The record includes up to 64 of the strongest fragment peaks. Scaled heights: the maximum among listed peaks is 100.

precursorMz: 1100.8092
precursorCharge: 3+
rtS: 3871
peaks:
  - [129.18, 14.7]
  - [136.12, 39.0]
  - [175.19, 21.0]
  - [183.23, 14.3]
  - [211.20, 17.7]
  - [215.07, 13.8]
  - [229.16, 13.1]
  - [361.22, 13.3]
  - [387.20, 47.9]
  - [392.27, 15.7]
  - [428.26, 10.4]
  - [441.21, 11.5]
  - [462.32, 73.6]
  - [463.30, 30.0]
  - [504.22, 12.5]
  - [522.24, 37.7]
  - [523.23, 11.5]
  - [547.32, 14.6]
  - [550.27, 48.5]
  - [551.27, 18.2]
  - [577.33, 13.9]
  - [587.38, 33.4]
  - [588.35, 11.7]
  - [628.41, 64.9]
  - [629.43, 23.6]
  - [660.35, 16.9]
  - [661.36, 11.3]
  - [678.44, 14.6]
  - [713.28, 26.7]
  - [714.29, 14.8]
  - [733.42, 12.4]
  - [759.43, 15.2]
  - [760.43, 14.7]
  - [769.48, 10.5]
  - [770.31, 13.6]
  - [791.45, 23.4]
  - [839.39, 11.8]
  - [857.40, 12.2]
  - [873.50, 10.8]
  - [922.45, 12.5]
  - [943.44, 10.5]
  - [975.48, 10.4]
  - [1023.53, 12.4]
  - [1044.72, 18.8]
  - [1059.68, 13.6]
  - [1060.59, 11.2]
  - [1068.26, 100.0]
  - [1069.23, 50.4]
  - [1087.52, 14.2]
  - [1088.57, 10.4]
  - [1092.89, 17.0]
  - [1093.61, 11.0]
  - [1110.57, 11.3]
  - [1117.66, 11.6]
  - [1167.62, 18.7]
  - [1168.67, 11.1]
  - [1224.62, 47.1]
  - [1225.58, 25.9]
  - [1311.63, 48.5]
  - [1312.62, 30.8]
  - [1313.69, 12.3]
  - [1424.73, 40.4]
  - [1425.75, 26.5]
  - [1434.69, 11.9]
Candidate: C(+39.99)ADGYYGSPLVPGGSC(+57.02)KPC(+57.02)VC(+57.02)NNNIDPFAK
ID confidence: about even
Precursor neutral mass: 3299.406 Da
Annotated peaks:
129.18	y1-H2O+
136.12	immonium Y
183.23	y3++
215.07	b2+
387.20	b4+
462.32	y4+
463.30	y4+ isotope
522.24	a5+
550.27	b5+
551.27	b5+ isotope
577.33	y5+
713.28	b6+
714.29	b6+ isotope
770.31	b7+
839.39	b8-H2O+ or y14++
857.40	b8+
1068.26	y19++
1117.66	y20++
1434.69	y12-NH3+

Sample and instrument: The sample was sourced from Exaiptasia diaphana. Conditions of this sample: material: host tissue fraction (symbionts removed). Proteins were subjected to digestion with trypsin. Instrument: Orbitrap Fusion Lumos, HCD. Low-resolution MS/MS; allow 0.5 m/z on fragment masses.